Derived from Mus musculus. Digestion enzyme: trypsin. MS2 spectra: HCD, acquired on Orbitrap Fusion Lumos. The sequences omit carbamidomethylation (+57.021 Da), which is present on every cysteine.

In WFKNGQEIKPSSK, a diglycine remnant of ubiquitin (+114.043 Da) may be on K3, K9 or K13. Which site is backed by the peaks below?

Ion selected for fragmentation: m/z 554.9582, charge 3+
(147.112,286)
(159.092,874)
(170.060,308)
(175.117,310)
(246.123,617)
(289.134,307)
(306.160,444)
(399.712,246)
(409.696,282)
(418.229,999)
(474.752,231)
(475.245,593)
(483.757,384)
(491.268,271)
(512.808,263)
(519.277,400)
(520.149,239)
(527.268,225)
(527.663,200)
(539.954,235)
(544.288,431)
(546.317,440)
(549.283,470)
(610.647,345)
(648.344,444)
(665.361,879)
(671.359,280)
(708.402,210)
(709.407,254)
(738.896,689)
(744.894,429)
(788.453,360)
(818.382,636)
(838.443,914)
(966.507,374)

K3 accounts for y5 at 546.317 and y7 at 788.453, which K9 cannot do. ion(s): y4 at 418.229, y5 at 546.317 and y7 at 788.453 | fits: K3 | does not fit: K13. The position is K3, as in WFK(gg)NGQEIKPSSK.

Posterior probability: 99%
Assigned peaks: {"147.112": "y1", "159.092": "imm. W", "306.160": "a2", "418.229": "y4", "544.288": "y10 2+", "546.317": "y5", "549.283": "p-NH3 3+", "665.361": "y11 2+", "738.896": "y12 2+", "788.453": "y7"}